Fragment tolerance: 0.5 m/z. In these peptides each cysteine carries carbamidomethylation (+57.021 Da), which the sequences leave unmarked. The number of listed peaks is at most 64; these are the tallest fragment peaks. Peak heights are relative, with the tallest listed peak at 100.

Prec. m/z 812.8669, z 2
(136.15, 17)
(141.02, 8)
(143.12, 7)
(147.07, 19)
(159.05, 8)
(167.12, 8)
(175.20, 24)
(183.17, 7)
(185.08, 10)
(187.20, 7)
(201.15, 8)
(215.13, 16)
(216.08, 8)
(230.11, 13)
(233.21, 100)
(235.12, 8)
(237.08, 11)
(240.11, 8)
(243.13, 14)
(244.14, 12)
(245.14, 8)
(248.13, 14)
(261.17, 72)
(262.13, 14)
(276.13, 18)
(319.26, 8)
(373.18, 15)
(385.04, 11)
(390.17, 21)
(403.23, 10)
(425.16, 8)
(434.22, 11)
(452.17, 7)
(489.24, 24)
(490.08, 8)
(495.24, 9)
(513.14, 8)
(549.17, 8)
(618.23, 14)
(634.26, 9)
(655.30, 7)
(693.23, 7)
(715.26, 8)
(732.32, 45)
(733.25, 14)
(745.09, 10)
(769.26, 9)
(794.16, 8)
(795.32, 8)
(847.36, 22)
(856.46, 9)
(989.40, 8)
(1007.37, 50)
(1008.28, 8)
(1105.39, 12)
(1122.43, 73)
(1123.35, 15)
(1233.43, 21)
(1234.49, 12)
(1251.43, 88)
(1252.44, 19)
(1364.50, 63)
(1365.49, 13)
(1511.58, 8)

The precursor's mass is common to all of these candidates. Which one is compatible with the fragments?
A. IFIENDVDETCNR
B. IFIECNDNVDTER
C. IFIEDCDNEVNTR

Option C. The counts of b and y ions that match are 9 for A, 9 for B and 13 for C.

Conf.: near certain
Interpreted peaks:
175.20  y1
233.21  a2
243.13  b2-H2O
261.17  b2
276.13  y2
373.18  y3-NH3
390.17  y3
489.24  y4
490.08  y4 M+1
495.24  y8-H2O^2
618.23  y5 or b5
715.26  y6-NH3
732.32  y6
733.25  y6 M+1
847.36  y7
989.40  b8-H2O or y8-H2O
1007.37  y8
1008.28  y8 M+1
1105.39  y9-NH3
1122.43  y9
1123.35  y9 M+1
1233.43  y10-H2O
1234.49  y10-H2O M+1
1251.43  y10
1252.44  y10 M+1
1364.50  y11
1365.49  y11 M+1
1511.58  y12